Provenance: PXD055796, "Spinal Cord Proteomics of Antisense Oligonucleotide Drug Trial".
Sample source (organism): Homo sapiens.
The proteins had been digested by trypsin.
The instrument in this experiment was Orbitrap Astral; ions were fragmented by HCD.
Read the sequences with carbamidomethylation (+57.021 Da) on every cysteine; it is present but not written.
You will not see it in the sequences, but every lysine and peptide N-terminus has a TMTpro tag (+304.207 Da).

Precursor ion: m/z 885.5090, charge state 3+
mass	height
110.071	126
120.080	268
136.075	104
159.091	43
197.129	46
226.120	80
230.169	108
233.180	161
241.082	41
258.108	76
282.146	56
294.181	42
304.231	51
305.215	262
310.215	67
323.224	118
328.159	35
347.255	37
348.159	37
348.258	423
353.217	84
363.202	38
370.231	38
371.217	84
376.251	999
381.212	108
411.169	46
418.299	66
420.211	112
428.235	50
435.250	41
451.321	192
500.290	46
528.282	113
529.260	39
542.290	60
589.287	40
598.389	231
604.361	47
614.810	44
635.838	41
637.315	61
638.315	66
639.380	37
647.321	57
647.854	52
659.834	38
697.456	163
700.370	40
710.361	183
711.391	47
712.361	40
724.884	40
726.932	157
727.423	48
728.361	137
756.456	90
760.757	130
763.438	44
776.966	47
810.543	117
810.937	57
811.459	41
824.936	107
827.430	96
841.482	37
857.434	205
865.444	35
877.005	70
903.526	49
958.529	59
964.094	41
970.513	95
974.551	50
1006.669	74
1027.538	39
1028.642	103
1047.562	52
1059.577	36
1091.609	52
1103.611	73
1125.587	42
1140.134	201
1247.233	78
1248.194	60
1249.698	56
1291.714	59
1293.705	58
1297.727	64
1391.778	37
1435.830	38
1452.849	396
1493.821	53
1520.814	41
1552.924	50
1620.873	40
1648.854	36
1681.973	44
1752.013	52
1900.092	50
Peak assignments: none
Call: none found
Precursor neutral mass: 2653.505 Da